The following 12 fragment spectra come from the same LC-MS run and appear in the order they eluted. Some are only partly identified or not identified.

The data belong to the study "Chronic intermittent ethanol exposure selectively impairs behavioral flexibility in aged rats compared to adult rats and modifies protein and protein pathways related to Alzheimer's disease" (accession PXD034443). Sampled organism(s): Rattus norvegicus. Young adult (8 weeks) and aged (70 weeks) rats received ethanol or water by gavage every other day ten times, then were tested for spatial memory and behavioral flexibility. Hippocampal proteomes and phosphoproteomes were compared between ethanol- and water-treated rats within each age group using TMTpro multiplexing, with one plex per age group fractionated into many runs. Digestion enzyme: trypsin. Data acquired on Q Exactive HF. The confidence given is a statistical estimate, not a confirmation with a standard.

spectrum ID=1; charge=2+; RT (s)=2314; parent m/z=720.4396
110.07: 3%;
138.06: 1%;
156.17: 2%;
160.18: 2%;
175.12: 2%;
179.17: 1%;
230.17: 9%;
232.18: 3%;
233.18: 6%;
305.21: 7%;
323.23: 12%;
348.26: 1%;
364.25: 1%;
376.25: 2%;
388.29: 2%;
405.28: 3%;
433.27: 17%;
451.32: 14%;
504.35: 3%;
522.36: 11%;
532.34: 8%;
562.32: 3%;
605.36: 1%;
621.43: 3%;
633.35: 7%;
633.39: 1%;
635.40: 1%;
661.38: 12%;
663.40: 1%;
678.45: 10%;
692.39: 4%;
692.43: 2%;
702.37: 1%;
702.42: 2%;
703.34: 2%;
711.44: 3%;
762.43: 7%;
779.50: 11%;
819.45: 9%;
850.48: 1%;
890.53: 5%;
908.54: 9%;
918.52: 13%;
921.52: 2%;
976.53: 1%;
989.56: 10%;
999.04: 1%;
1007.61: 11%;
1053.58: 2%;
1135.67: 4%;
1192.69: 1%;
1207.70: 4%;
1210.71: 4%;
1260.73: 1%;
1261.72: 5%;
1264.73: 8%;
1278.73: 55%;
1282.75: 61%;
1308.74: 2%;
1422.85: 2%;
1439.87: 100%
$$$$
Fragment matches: 451.32 [y1], 522.36 [y2], 621.43 [y3], 678.45 [y4], 779.50 [y5], 908.54 [y6], 1007.61 [y7], 433.27 [b1], 532.34 [b2], 661.38 [b3], 762.43 [b4], 819.45 [b5], 918.52 [b6], 989.56 [b7], 890.53 [y6-H2O], 405.28 [a1], 504.35 [a2], 633.39 [a3], 711.44 [parent-H2O(2+)], 1439.87 [parent], 305.21 [tag ion]
Matches: {"(+304.21)-QVETGVAK(+304.21)": "99%"}
Molecular formula: C51[13C]14H112N12[15N]4O19 | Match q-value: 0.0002 | Precursor neutral mass: 1438.865 Da | Residues the ladder does not order: none

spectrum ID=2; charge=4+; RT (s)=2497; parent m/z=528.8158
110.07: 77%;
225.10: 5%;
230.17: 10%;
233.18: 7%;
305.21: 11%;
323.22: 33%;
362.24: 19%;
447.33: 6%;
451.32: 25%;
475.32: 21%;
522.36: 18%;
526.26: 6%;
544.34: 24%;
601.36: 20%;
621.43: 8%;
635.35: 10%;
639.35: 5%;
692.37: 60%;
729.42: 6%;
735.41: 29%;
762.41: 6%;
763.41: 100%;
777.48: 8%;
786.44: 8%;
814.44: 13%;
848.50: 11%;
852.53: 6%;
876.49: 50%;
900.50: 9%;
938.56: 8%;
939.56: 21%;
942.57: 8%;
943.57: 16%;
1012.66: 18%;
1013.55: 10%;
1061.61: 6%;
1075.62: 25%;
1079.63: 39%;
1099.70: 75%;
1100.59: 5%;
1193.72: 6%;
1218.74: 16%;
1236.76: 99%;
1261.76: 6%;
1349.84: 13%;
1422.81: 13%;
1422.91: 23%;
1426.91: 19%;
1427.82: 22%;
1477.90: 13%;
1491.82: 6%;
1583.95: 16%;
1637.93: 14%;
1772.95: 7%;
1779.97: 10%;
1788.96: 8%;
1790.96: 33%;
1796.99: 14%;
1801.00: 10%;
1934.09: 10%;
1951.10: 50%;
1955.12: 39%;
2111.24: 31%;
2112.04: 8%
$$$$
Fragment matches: no assignments
Matches: not identified
Precursor neutral mass: 2111.234 Da

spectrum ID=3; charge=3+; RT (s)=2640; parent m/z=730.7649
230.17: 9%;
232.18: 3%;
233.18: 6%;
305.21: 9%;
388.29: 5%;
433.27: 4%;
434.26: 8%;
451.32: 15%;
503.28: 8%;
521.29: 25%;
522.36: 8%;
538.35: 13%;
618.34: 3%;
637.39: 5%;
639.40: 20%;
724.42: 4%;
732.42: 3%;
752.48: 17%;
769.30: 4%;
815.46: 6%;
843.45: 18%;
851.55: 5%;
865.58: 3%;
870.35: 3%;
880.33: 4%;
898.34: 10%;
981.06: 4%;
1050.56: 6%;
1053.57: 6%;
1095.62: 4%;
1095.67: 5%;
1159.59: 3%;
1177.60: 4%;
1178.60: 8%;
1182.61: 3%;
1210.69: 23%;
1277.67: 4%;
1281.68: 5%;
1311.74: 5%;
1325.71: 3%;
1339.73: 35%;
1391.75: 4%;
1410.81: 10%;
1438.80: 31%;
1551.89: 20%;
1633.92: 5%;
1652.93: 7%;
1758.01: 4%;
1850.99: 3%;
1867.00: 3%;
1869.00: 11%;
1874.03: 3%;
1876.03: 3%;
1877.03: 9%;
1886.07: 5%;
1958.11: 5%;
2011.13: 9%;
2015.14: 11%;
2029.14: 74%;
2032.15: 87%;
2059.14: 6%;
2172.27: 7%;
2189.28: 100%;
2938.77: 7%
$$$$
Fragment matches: 451.32 [y1], 538.35 [y2], 639.40 [y3], 752.48 [y4], 851.55 [y5], 1095.62 [y7], 1325.71 [y9], 1758.01 [y10], 433.27 [b1], 865.58 [b2], 1095.67 [b4], 1210.69 [b5], 1339.73 [b6], 1438.80 [b7], 1551.89 [b8], 1652.93 [b9], 1311.74 [a6], 1410.81 [a7], 305.21 [tag ion]
Matches: {"(+304.21)-QK(+304.21)TEDEVLTSK(+304.21)": "99%"}
Molecular formula: C77[13C]21H167N17[15N]6O31 | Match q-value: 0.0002 | Precursor neutral mass: 2189.273 Da | Residues the ladder does not order: T3-E4

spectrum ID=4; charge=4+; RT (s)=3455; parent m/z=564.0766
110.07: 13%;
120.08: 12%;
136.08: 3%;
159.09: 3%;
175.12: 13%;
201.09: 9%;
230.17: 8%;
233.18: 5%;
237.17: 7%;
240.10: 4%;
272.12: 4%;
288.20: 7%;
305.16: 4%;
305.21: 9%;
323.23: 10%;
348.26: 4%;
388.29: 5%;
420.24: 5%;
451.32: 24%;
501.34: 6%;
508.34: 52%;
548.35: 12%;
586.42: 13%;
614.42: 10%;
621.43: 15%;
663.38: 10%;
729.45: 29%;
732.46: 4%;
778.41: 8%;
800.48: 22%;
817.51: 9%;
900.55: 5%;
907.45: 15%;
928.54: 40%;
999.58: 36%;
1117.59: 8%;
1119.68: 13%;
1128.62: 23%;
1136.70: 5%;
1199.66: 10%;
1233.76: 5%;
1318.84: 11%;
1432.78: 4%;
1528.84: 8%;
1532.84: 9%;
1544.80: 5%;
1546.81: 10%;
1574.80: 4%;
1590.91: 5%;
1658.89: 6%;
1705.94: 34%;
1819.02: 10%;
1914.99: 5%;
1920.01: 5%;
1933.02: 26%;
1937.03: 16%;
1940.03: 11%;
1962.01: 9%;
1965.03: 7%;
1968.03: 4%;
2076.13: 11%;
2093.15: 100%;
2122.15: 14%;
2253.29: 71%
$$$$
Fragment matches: 175.12 [y1], 548.35 [y4], 663.38 [y5], 778.41 [y6], 907.45 [y7], 1117.59 [y9], 1136.70 [b4], 1233.76 [b5], 1590.91 [b8], 1705.94 [b9], 1819.02 [b10], 305.16 [y2-NH3], 1119.68 [b4-NH3], 729.45 [b7-H2O(2+)], 2253.29 [parent], 120.08 [F immonium], 305.21 [tag ion]
Matches: {"(+304.21)-RK(+304.21)ENPIEDDLIFR": "99%"}
Molecular formula: C88[13C]14H167N23[15N]4O29 | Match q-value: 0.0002 | Precursor neutral mass: 2252.277 Da | Residues the ladder does not order: R1-N4, I11-F12

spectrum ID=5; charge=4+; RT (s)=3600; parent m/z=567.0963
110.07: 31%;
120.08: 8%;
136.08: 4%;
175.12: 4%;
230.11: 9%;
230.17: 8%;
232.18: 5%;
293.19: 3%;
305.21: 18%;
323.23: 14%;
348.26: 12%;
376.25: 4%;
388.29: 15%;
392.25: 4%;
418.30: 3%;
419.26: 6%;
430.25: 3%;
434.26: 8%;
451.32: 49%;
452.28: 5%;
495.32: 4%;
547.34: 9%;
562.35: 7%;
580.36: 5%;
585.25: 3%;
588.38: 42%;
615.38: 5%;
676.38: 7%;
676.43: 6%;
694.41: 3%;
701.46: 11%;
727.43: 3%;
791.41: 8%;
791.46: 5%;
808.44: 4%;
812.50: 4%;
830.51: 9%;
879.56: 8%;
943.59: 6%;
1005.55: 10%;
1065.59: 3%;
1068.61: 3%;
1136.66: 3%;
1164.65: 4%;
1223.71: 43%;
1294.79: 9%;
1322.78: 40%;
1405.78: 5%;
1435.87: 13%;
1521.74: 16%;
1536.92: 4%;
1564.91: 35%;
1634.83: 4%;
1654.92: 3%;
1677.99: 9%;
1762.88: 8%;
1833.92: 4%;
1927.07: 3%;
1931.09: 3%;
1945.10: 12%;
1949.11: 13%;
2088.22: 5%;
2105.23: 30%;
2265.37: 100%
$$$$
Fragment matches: 451.32 [y1], 588.38 [y2], 701.46 [y3], 830.51 [y4], 943.59 [y5], 434.26 [b1], 547.34 [b2], 676.38 [b3], 791.41 [b4], 1223.71 [b5], 1322.78 [b6], 1435.87 [b7], 1564.91 [b8], 1677.99 [b9], 812.50 [y4-H2O], 1294.79 [a6], 1536.92 [a8], 2265.37 [parent], 110.07 [H immonium], 305.21 [tag ion]
Matches: {"(+304.21)-ELEDK(+304.21)VIELHK(+304.21)": "99%"}
Molecular formula: C84[13C]21H176N18[15N]6O29 | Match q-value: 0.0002 | Precursor neutral mass: 2264.356 Da | Residues the ladder does not order: none

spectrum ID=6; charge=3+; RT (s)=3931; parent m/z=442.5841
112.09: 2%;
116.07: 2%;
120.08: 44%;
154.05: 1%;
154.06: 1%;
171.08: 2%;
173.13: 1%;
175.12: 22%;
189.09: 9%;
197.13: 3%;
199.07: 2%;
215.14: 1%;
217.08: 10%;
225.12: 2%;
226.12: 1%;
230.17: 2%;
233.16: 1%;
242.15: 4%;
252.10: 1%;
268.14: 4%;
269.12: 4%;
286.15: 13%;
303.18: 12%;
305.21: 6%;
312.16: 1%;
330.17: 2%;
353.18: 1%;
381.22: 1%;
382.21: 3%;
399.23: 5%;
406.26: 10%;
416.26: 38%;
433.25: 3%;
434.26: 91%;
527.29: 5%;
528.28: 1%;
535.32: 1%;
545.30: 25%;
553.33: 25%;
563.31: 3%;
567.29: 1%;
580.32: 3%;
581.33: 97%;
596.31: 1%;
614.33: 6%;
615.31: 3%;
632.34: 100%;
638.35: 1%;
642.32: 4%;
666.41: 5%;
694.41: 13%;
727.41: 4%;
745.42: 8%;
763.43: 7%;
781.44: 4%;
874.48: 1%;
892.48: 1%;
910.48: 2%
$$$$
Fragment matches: 175.12 [y1], 303.18 [y2], 416.26 [y3], 545.30 [y4], 632.34 [y5], 745.42 [y6], 434.26 [b1], 581.33 [b2], 694.41 [b3], 781.44 [b4], 910.48 [b5], 286.15 [y2-NH3], 399.23 [y3-NH3], 527.29 [y4-H2O], 528.28 [y4-NH3], 614.33 [y5-H2O], 615.31 [y5-NH3], 727.41 [y6-H2O], 874.48 [y7-H2O], 563.31 [b2-H2O], 763.43 [b4-H2O], 406.26 [a1], 553.33 [a2], 666.41 [a3], 189.09 [internal SE-CO], 199.07 [internal SE-H2O], 217.08 [internal SE], 242.15 [internal LQ], 312.16 [internal LSE-H2O], 330.17 [internal LSE], 112.09 [R-NH3 immonium], 120.08 [F immonium], 305.21 [tag ion]
Matches: {"(+304.21)-EFLSELQR": "99%"}
Molecular formula: C53[13C]7H97N13[15N]2O18 | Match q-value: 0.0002 | Precursor neutral mass: 1324.730 Da | Residues the ladder does not order: none

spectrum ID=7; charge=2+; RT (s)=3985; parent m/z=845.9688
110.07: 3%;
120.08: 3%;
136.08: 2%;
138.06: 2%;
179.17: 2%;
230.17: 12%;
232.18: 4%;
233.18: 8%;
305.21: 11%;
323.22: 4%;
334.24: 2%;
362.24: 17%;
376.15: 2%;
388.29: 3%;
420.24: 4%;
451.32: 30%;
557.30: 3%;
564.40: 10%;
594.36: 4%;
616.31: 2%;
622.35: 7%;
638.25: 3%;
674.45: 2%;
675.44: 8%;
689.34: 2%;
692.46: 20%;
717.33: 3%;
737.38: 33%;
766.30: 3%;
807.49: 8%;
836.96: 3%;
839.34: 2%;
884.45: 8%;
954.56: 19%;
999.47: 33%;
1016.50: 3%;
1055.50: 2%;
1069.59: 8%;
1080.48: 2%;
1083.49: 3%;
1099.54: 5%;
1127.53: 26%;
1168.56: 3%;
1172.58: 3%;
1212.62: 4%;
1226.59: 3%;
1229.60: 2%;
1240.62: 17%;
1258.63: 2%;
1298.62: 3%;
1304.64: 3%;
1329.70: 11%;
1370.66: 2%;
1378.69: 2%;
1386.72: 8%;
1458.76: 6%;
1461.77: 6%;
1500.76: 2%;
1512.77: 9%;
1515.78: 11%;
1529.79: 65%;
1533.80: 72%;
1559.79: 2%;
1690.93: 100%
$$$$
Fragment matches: 451.32 [y1], 564.40 [y2], 692.46 [y3], 807.49 [y4], 954.56 [y5], 1069.59 [y6], 1329.70 [y8], 362.24 [b1], 622.35 [b3], 737.38 [b4], 884.45 [b5], 999.47 [b6], 1127.53 [b7], 1240.62 [b8], 674.45 [y3-H2O], 675.44 [y3-NH3], 334.24 [a1], 594.36 [a3], 1099.54 [a7], 1212.62 [a8], 836.96 [parent-H2O(2+)], 1690.93 [parent], 376.15 [internal PYD], 638.25 [internal PYDFD], 766.30 [internal PYDFDQ], 120.08 [F immonium], 136.08 [Y immonium], 305.21 [tag ion]
Matches: {"(+304.21)-GPYDFDQIK(+304.21)": "99%"}
Molecular formula: C66[13C]14H121N13[15N]4O22 | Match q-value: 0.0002 | Precursor neutral mass: 1689.923 Da | Residues the ladder does not order: P2-Y3

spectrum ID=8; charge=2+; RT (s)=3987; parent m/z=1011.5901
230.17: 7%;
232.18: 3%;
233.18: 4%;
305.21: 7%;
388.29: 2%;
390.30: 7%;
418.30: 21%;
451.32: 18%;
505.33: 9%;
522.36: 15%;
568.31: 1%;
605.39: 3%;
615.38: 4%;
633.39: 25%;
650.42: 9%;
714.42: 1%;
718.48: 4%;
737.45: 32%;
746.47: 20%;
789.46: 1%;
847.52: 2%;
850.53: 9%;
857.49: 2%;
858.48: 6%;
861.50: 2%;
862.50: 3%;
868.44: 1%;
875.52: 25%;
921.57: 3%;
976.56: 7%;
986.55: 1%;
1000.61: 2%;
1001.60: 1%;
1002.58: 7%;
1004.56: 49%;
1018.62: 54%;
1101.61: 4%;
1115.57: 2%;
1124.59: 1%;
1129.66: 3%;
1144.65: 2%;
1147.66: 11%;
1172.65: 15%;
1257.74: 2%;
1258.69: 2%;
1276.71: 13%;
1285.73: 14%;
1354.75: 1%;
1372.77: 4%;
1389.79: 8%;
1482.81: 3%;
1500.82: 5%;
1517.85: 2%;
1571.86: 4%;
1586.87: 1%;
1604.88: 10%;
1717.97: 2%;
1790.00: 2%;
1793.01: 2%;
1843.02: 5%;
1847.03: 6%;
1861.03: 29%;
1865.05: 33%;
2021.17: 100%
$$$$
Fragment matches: 451.32 [y1], 522.36 [y2], 650.42 [y3], 737.45 [y4], 850.53 [y5], 921.57 [y6], 1018.62 [y7], 1147.66 [y8], 1276.71 [y9], 1389.79 [y10], 1517.85 [y11], 1604.88 [y12], 418.30 [b1], 505.33 [b2], 633.39 [b3], 746.47 [b4], 875.52 [b5], 1004.56 [b6], 1101.61 [b7], 1172.65 [b8], 1285.73 [b9], 1372.77 [b10], 1500.82 [b11], 1571.86 [b12], 1000.61 [y7-H2O], 1001.60 [y7-NH3], 1129.66 [y8-H2O], 1258.69 [y9-H2O], 1586.87 [y12-H2O], 615.38 [b3-H2O], 858.48 [b5-NH3], 986.55 [b6-H2O], 1354.75 [b10-H2O], 1482.81 [b11-H2O], 390.30 [a1], 605.39 [a3], 718.48 [a4], 847.52 [a5], 976.56 [a6], 1144.65 [a8], 1257.74 [a9], 1002.58 [parent-H2O(2+)], 568.31 [internal PAISQA], 305.21 [tag ion]
Matches: {"(+304.21)-LSQIEEPAISQAK(+304.21)": "99%"}
Molecular formula: C77[13C]14H154N18[15N]4O28 | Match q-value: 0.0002 | Precursor neutral mass: 2021.166 Da | Residues the ladder does not order: none

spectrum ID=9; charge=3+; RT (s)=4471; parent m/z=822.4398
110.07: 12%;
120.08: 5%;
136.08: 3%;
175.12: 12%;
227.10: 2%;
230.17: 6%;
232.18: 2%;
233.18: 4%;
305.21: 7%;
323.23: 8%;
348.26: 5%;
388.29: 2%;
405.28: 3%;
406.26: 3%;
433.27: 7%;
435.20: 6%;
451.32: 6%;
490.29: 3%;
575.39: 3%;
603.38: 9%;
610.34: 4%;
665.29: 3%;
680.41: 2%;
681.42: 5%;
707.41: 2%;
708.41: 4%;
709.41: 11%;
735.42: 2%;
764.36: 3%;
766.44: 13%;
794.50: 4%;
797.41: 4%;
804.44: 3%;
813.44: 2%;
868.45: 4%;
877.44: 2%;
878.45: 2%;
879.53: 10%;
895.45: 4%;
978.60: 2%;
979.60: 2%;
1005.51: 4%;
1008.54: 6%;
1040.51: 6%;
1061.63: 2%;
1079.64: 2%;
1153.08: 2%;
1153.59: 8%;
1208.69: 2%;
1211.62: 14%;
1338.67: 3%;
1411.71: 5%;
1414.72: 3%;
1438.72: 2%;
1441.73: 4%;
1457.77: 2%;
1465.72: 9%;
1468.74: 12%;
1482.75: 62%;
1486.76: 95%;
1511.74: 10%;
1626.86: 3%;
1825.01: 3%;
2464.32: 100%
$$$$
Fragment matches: 451.32 [y1], 797.41 [y4], 868.45 [y5], 1005.51 [y6], 1457.77 [y10], 406.26 [b1], 735.42 [b4], 895.45 [b5], 1008.54 [b6], 877.44 [b5-H2O], 110.07 [H immonium], 305.21 [tag ion]
Matches: {"(+304.21)-TSIEC(+57.02)LPELIHAC(+57.02)EGK(+304.21)": "90%"}
Molecular formula: C94[13C]14H179N23[15N]4O33S2 | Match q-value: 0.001 | Precursor neutral mass: 2464.298 Da | Residues the ladder does not order: S2-E4, P7-I10, C13-G15

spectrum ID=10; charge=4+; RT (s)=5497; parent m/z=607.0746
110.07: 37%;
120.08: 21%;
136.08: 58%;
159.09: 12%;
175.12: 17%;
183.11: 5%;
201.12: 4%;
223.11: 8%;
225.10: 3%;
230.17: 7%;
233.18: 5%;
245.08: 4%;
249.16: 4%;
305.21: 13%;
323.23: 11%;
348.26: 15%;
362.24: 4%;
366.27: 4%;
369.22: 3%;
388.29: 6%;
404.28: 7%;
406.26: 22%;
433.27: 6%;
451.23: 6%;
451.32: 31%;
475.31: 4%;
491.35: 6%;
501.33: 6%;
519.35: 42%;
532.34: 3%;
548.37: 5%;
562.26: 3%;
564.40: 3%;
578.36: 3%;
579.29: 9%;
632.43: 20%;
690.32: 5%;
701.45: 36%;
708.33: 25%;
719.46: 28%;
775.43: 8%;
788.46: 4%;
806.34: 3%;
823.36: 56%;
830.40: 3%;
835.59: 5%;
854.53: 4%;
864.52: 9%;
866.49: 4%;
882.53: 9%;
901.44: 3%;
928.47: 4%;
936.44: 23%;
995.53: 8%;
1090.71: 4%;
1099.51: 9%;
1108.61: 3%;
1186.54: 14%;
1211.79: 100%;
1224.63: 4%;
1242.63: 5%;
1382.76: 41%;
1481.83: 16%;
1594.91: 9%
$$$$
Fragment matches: 175.12 [y1], 866.49 [y7], 995.53 [y8], 1108.61 [y9], 433.27 [b1], 775.43 [b4], 110.07 [H immonium], 159.09 [W immonium], 305.21 [tag ion]
Matches: {"(+304.21)-QLNDLWDQIEQAHLELR": "90%"}
Molecular formula: C101[13C]7H170N28[15N]2O33 | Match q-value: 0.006 | Precursor neutral mass: 2424.269 Da | Residues the ladder does not order: L2-D4, L5-Q8, Q11-L16

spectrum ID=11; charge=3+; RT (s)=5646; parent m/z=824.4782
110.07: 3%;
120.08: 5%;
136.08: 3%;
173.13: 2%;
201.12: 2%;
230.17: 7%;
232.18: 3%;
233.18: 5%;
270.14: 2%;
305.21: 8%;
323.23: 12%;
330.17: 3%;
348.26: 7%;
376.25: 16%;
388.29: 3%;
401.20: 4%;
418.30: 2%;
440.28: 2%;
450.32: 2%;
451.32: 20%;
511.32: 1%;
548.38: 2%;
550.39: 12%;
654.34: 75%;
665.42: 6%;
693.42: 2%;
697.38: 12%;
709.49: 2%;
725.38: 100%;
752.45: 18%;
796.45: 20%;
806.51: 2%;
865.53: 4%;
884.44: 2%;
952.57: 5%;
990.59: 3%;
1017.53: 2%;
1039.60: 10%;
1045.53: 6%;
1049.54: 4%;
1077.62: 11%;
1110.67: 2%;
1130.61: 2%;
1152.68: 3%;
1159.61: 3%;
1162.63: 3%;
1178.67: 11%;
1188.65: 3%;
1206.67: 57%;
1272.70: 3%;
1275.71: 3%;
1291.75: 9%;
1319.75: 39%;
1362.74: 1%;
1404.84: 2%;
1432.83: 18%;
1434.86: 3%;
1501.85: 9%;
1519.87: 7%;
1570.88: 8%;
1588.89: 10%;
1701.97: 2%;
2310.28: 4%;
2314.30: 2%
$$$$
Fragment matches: no assignments
Matches: unknown
Precursor neutral mass: 2470.413 Da

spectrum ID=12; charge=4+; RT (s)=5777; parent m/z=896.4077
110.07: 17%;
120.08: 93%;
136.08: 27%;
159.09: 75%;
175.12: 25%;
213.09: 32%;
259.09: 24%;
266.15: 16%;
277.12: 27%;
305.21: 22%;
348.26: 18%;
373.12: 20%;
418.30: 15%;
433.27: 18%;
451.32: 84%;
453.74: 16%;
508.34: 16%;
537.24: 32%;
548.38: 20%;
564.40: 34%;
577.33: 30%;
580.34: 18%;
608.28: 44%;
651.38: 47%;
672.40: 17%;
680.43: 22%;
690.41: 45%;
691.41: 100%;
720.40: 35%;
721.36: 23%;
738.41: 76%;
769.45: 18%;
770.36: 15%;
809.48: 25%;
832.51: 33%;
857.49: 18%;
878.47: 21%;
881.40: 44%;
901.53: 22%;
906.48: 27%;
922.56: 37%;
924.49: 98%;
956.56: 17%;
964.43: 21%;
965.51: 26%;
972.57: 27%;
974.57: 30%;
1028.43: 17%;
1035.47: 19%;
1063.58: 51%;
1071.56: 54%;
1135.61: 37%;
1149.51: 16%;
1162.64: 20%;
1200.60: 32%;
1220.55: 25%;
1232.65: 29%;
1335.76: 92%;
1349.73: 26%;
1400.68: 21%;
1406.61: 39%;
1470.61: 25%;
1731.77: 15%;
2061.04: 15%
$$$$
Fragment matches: 175.12 [y1], 537.24 [y4], 608.28 [y5], 721.36 [y6], 881.40 [y7], 1028.43 [y8], 1470.61 [y13], 433.27 [b1], 580.34 [b2], 651.38 [b3], 738.41 [b4], 924.49 [b5], 1071.56 [b6], 1200.60 [b7], 1400.68 [b9], 964.43 [y8-CH4SO], 1035.47 [y9-CH4SO], 1149.51 [y10-CH4SO], 1220.55 [y11-CH4SO], 1406.61 [y13-CH4SO], 1731.77 [y16-CH4SO], 720.40 [b4-H2O], 906.48 [b5-H2O], 373.12 [internal C(+57.02)PD], 120.08 [F immonium], 159.09 [W immonium], 305.21 [tag ion]
Matches: {"(+304.21)-QFASWFEEAVQC(+57.02)PDIGEANAM(+15.99)C(+57.02)LATC(+57.02)TR": "99%"}
Molecular formula: C146[13C]7H233N39[15N]2O50S4 | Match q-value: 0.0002 | Precursor neutral mass: 3581.602 Da | Residues the ladder does not order: E8-A9, V10-I15, G16-A20, T25-T27